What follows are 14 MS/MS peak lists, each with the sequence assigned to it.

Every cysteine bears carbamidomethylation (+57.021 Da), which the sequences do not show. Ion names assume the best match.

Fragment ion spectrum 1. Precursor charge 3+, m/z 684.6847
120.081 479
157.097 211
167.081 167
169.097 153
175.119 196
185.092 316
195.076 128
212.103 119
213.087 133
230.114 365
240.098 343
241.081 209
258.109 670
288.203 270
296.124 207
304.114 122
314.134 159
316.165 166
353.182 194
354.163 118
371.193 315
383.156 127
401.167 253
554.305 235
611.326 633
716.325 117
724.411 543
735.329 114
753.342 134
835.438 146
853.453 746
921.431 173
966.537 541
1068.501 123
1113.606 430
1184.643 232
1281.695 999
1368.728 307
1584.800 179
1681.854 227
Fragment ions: 175.119 y1+ +R | 288.203 y2+ +L | 554.305 y4+ +HE | 611.326 y5+ +G | 724.411 y6+ +L | 853.453 y7+ +E | 966.537 y8+ +I | 1113.606 y9+ +F | 1184.643 y10+ +A | 1281.695 y11+ +P | 1368.728 y12+ +S | 1584.800 y14+ +SE | 1681.854 y15+ +P | 258.109 b2+ +QE | 371.193 b3+ +L | 835.438 y7-H2O+ | 240.098 b2-H2O+ | 241.081 b2-NH3+ | 353.182 b3-H2O+ | 354.163 b3-NH3+ | 753.342 b7-H2O+ | 921.431 b9-H2O+ | 1068.501 b10-H2O+ | 230.114 a2+ | 157.097 int PS-CO | 167.081 int PS-H2O | 169.097 int PA | 185.092 int PS | 296.124 int PSE-H2O | 304.114 int SES | 314.134 int PSE | 316.165 int PAF | 401.167 int PSES | 120.081 imm F
Match: QELPSESPAFIELGHELR
Probability correct: 99%
Bond coverage: 14 of 17

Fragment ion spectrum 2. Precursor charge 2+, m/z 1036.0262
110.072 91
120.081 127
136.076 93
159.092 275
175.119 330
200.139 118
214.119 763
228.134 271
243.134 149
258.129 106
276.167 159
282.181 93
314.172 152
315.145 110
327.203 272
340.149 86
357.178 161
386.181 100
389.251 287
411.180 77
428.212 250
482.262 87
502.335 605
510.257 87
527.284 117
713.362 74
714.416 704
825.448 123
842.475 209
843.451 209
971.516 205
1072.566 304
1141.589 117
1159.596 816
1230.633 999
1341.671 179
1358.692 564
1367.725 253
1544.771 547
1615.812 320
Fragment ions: 175.119 y1+ +R | 276.167 y2+ +T | 389.251 y3+ +L | 502.335 y4+ +I | 714.416 y6+ +PD | 842.475 y7+ +Q | 971.516 y8+ +E | 1072.566 y9+ +T | 1159.596 y10+ +S | 1230.633 y11+ +A | 1358.692 y12+ +Q | 1544.771 y13+ +W | 1615.812 y14+ +A | 214.119 b2+ +VN | 327.203 b3+ +L | 527.284 b5+ +EA | 713.362 b6+ +W | 825.448 y7-NH3+ | 1141.589 y10-H2O+ | 1341.671 y12-NH3+ | 510.257 b5-NH3+ | 200.139 int NL-CO | 228.134 int NL | 243.134 int LE | 314.172 int LEA | 315.145 int WQ | 357.178 int NLE | 386.181 int AWQ | 428.212 int NLEA | 159.092 imm W
Match: VNLEAWQASTEQPDILTR
Probability correct: 99%
Bond coverage: 15 of 17

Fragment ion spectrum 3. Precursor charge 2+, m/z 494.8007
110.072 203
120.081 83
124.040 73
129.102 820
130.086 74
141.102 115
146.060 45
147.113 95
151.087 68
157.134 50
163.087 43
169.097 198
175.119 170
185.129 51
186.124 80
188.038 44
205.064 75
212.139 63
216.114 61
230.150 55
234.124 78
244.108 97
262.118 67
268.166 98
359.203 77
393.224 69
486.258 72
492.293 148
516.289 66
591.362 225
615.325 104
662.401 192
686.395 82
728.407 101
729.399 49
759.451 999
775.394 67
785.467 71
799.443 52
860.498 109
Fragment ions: 175.119 y1+ +R | 393.224 y3+ +AF | 492.293 y4+ +V | 591.362 y5+ +V | 662.401 y6+ +A | 759.451 y7+ +P | 860.498 y8+ +T | 230.150 b2+ +KT | 212.139 b2-H2O+ | 268.166 int PAV | 120.081 imm F
Match: KTPAVVAFR
Probability correct: 99%
Bond coverage: 7 of 8

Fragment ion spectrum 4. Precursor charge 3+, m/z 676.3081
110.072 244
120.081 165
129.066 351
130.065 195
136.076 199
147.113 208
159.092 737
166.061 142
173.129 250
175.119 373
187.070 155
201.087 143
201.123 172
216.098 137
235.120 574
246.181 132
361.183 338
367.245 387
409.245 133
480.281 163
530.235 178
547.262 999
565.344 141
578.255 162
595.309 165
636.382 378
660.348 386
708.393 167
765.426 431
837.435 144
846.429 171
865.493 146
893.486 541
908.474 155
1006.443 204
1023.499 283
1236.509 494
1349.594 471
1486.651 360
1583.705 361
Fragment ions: 175.119 y1+ +R | 361.183 y3+ +GE | 547.262 y4+ +W | 660.348 y5+ +I | 846.429 y6+ +W | 1236.509 y9+ +DDC | 1349.594 y10+ +I | 1486.651 y11+ +H | 1583.705 y12+ +P | 129.066 b2+ +GA | 216.098 b3+ +S | 530.235 y4-NH3+ | 173.129 int SI-CO | 187.070 int GE | 201.123 int SI | 235.120 int PH | 578.255 int PHIDD | 110.072 imm H | 159.092 imm W
Match: GASIDPHIDDCWIWGER
Probability correct: 99%
Bond coverage: 11 of 16; Taxon: Spodoptera frugiperda

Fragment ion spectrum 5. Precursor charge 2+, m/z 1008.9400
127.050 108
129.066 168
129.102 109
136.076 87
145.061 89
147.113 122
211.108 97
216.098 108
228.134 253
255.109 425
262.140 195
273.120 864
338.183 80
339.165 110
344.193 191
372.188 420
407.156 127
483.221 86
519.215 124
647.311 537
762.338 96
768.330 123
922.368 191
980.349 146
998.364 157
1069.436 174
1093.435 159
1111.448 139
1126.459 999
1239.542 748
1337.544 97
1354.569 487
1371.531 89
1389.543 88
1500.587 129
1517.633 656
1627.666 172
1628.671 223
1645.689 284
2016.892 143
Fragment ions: 147.113 y1+ +K | 262.140 y2+ +D | 647.311 y5+ +NRD | 762.338 y6+ +D | 922.368 y7+ +C | 1069.436 y8+ +F | 1126.459 y9+ +G | 1239.542 y10+ +I | 1354.569 y11+ +D | 1517.633 y12+ +Y | 1645.689 y13+ +Q | 145.061 b2+ +GS | 273.120 b3+ +Q | 372.188 b4+ +V | 129.102 y1-H2O+ | 1337.544 y11-NH3+ | 1628.671 y13-NH3+ | 127.050 b2-H2O+ | 255.109 b3-H2O+ | 483.221 b5-NH3+ | 344.193 a4+ | 216.098 int SQ | 228.134 int QV | 407.156 int QYD | 136.076 imm Y
Match: GSQVQYDIGFCDNRDDK
Probability correct: 99%
Bond coverage: 13 of 16

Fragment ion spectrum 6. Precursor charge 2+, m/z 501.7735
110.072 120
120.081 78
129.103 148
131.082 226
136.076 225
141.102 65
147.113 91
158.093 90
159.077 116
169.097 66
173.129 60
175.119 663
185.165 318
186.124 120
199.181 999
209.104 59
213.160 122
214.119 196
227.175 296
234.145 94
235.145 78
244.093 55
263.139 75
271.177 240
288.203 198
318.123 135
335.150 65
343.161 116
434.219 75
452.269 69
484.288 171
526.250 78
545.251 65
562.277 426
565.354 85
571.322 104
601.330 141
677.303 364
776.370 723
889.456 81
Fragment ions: 175.119 y1+ +R | 335.150 y2+ +C | 434.219 y3+ +V | 562.277 y4+ +Q | 677.303 y5+ +D | 776.370 y6+ +V | 889.456 y7+ +I | 227.175 b2+ +LI | 158.093 y1-NH3+ | 318.123 y2-NH3+ | 545.251 y4-NH3+ | 199.181 a2+ | 185.165 int IV-CO | 213.160 int IV | 244.093 int DQ | 343.161 int VDQ
Match: LIVDQVCR
Probability correct: 99%
Bond coverage: 7 of 7

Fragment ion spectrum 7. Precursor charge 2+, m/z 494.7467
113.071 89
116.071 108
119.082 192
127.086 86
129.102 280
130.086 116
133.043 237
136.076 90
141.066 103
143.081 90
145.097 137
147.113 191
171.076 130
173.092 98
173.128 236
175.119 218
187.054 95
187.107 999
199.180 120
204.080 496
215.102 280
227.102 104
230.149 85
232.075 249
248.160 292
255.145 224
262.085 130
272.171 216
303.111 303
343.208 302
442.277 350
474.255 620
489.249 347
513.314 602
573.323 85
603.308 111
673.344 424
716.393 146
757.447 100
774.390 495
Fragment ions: 175.119 y1+ +R | 272.171 y2+ +P | 343.208 y3+ +A | 442.277 y4+ +V | 513.314 y5+ +A | 673.344 y6+ +C | 774.390 y7+ +T | 215.102 b2+ +DV | 255.145 y2-NH3+ | 187.107 a2+ | 204.080 int CA-CO | 232.075 int CA | 262.085 int TC | 133.043 imm C(cam)
Match: DVTCAVAPR
Probability correct: 99%
Bond coverage: 7 of 8

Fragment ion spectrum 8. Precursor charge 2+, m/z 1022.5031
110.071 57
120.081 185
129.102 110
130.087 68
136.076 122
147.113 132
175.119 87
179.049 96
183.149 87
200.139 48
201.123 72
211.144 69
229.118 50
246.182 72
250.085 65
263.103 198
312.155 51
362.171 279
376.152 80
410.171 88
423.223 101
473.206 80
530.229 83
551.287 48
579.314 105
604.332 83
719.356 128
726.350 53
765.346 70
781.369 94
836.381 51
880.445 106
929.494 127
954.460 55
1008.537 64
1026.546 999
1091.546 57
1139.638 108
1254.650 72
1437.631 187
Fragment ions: 147.113 y1+ +K | 246.182 y2+ +V | 604.332 y5+ +QTE | 719.356 y6+ +D | 929.494 y8+ +PI | 1026.546 y9+ +P | 1139.638 y10+ +L | 1254.650 y11+ +D | 229.118 b2+ +DL | 376.152 b3+ +M(+15.99) | 530.229 b5+ +GP | 129.102 y1-H2O+ | 130.087 y1-NH3+ | 1008.537 y9-H2O+ | 312.155 b3-CH4SO+ | 579.314 b6-CH4SO+ | 726.350 b7-CH4SO+ | 954.460 b9-CH4SO+ | 201.123 a2+ | 183.149 int PL-CO | 211.144 int PL | 423.223 int DLPP | 473.206 int PLM(+15.99)D
Match: DLM(+15.99)GPLM(+15.99)DLPPIDQTEVK
Probability correct: 99%
Bond coverage: 11 of 17

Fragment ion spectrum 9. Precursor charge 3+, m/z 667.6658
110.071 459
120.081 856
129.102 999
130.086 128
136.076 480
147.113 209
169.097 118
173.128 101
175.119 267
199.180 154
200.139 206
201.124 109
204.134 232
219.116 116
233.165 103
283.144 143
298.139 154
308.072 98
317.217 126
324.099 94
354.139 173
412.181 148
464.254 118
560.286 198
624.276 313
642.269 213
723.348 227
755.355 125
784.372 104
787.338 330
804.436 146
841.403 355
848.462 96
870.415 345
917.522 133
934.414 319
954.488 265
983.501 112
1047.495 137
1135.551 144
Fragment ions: 147.113 y1+ +K | 204.134 y2+ +G | 317.217 y3+ +I | 464.254 y4+ +M(+15.99) | 934.414 y7+ +FYC | 1047.495 y8+ +I | 200.139 b2+ +AK | 841.403 b8+ | 954.488 b9+ +I | 129.102 y1-H2O+ | 130.086 y1-NH3+ | 560.286 y5-CH4SO+ | 723.348 y6-CH4SO+ | 870.415 y7-CH4SO+ | 983.501 y8-CH4SO+ | 169.097 int PA | 298.139 int PAE | 308.072 int CM(+15.99) | 324.099 int YC | 412.181 int PAEN | 642.269 int PAENTE | 120.081 imm F | 136.076 imm Y
Match: AKPAENTEIIFYCM(+15.99)IGK
Probability correct: 99%
Bond coverage: 8 of 16

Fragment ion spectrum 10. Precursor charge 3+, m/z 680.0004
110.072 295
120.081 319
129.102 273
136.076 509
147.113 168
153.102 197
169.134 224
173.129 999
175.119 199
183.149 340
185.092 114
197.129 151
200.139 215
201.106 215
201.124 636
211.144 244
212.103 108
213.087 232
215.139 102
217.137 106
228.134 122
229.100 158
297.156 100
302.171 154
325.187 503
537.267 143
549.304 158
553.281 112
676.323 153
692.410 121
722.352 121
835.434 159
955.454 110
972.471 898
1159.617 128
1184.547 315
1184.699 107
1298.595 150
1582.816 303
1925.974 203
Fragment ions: 147.113 y1+ +K | 676.323 y5+ | 972.471 y8+ +PAQ | 1184.547 y10+ +PD | 1298.595 y11+ +N | 201.124 b2+ +SL | 302.171 b3+ +T | 129.102 y1-H2O+ | 955.454 y8-NH3+ | 173.129 a2+ | 183.149 int PI-CO | 185.092 int PD-CO | 197.129 int LT-H2O | 200.139 int IN-CO | 201.106 int PM-CO | 211.144 int PI | 212.103 int NP | 213.087 int PD | 215.139 int LT | 228.134 int IN | 229.100 int PM | 297.156 int PAQ | 325.187 int PIN | 537.267 int PINPD | 553.281 int PMPIN | 110.072 imm H | 120.081 imm F
Match: SLTPMPINPDPAQFNMHK
Probability correct: 90%
Bond coverage: 7 of 17

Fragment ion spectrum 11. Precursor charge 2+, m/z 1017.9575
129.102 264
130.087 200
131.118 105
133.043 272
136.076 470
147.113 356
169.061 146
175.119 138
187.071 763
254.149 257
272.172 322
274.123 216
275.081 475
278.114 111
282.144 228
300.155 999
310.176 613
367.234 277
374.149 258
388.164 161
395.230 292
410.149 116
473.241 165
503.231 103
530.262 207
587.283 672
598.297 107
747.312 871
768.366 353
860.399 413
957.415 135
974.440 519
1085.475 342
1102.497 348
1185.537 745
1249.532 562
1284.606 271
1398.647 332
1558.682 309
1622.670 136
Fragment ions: 147.113 y1+ +K | 310.176 y2+ +Y | 473.241 y3+ +Y | 530.262 y4+ +G | 587.283 y5+ +G | 747.312 y6+ +C | 860.399 y7+ +L | 974.440 y8+ +N | 1102.497 y9+ +Q | 1249.532 y10+ +M(+15.99) | 1622.670 y13+ +CNV | 187.071 b2+ +EG | 300.155 b3+ +L | 129.102 y1-H2O+ | 130.087 y1-NH3+ | 957.415 y8-NH3+ | 1085.475 y9-NH3+ | 1185.537 y10-CH4SO+ | 1284.606 y11-CH4SO+ | 1398.647 y12-CH4SO+ | 1558.682 y13-CH4SO+ | 169.061 b2-H2O+ | 282.144 b3-H2O+ | 395.230 b4-H2O+ | 768.366 b7-H2O+ | 274.123 int LC | 275.081 int CN | 278.114 int GGY | 374.149 int CNV | 388.164 int LCN | 503.231 int M(+15.99)QNL | 133.043 imm C(cam) | 136.076 imm Y
Match: EGLLCNVM(+15.99)QNLCGGYYK
Probability correct: 99%
Bond coverage: 13 of 16

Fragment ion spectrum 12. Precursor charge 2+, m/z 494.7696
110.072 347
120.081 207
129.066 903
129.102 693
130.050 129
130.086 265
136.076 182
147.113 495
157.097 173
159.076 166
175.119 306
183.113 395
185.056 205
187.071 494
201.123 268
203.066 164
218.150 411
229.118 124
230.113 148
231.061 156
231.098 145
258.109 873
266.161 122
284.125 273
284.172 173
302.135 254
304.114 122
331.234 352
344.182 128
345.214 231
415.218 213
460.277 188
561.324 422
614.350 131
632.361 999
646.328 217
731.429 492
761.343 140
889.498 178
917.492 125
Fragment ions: 147.113 y1+ +K | 218.150 y2+ +A | 331.234 y3+ +L | 460.277 y4+ +E | 561.324 y5+ +T | 632.361 y6+ +A | 731.429 y7+ +V | 917.492 y9+ +GE | 129.066 b2+ +AG | 258.109 b3+ +E | 129.102 y1-H2O+ | 130.086 y1-NH3+ | 201.123 y2-NH3+ | 614.350 y6-H2O+ | 230.113 a3+ | 159.076 int GE-CO | 187.071 int GE | 229.118 int EV | 231.098 int TE | 284.125 int ATE-H2O | 302.135 int ATE | 344.182 int TEL | 415.218 int ATEL
Match: AGEVATELAK
Probability correct: 99%
Bond coverage: 9 of 9; Taxon: Spodoptera frugiperda

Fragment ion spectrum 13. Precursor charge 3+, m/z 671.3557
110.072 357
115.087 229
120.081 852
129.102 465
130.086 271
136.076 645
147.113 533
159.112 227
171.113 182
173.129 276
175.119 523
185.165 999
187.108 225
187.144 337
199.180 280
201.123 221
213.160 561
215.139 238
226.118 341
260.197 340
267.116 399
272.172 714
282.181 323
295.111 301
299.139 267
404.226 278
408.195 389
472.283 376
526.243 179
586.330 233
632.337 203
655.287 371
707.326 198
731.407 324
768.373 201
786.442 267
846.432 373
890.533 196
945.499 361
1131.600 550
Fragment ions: 147.113 y1+ +K | 260.197 y2+ +I | 890.533 y8+ | 526.243 b5+ | 655.287 b6+ +E | 768.373 b7+ +L | 129.102 y1-H2O+ | 130.086 y1-NH3+ | 110.072 imm H | 120.081 imm F
Match: HGM(+15.99)ALELEPQGLLFAEIK
Probability correct: 90%
Bond coverage: 6 of 17

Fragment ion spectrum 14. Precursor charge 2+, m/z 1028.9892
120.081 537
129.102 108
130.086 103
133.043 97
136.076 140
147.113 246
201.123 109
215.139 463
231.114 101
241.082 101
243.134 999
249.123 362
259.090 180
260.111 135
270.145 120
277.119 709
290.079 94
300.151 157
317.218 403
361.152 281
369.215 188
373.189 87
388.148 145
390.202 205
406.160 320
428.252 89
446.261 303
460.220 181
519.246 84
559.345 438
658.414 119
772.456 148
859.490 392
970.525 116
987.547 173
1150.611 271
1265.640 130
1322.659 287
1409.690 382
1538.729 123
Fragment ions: 147.113 y1+ +K | 317.218 y3+ +GL | 446.261 y4+ +E | 559.345 y5+ +L | 658.414 y6+ +V | 772.456 y7+ +N | 859.490 y8+ +S | 987.547 y9+ +Q | 1150.611 y10+ +Y | 1265.640 y11+ +D | 1322.659 y12+ +G | 1409.690 y13+ +S | 1538.729 y14+ +E | 243.134 b2+ +IE | 390.202 b3+ +F | 519.246 b4+ +E | 129.102 y1-H2O+ | 130.086 y1-NH3+ | 428.252 y4-H2O+ | 970.525 y9-NH3+ | 215.139 a2+ | 249.123 int EF-CO | 277.119 int EF | 388.148 int EFE-H2O | 406.160 int EFE | 120.081 imm F | 136.076 imm Y
Match: IEFEESGDYQSNVLEGLK
Probability correct: 99%
Bond coverage: 15 of 17; Taxon: Spodoptera frugiperda

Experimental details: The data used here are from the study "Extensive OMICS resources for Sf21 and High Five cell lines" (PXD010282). The study covers Spodoptera frugiperda and Trichoplusia ni. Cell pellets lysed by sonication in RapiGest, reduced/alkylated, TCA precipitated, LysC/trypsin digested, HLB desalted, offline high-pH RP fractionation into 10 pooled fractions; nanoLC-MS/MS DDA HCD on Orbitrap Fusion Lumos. Digest: trypsin. The software merged each recognised isotope cluster into one peak at charge 1.